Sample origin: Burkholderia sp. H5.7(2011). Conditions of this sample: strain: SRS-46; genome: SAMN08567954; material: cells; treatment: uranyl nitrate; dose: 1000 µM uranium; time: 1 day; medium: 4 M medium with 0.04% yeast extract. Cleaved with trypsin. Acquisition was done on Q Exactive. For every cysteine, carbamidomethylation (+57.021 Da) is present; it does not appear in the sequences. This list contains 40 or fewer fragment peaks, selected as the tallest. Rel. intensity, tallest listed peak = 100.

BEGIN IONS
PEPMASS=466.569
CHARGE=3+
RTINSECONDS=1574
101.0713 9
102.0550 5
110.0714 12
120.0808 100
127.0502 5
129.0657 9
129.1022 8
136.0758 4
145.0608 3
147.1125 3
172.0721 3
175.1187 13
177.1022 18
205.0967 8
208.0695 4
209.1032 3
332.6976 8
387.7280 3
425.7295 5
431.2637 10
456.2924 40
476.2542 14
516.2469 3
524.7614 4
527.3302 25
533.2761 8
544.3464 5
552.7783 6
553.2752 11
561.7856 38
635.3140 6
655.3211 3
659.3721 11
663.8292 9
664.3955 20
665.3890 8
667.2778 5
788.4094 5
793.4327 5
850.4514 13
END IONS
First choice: AGFGNTGEHAPIAR (confidence 0.99)
PTMs: none
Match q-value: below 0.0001
Stretches of unproven order: P11-A13
Peak assignments:
ion	m/z
y1+	175.12
y4+	456.29
y5+	527.33
y6++	332.70
y7+	793.43
y8+	850.45
y8++	425.73
y9++	476.25
y10++	533.28
y11++	561.79
y12++	635.31
y13++	663.83
b2+	129.07
y10-NH3++	524.76
y11-H2O++	552.78
y11-NH3++	553.28
y13-NH3++	655.32
a2+	101.07
int GN	172.07
int GF-CO	177.10
int GF	205.10
int HA	209.10
immonium E	102.06
immonium H	110.07
immonium F	120.08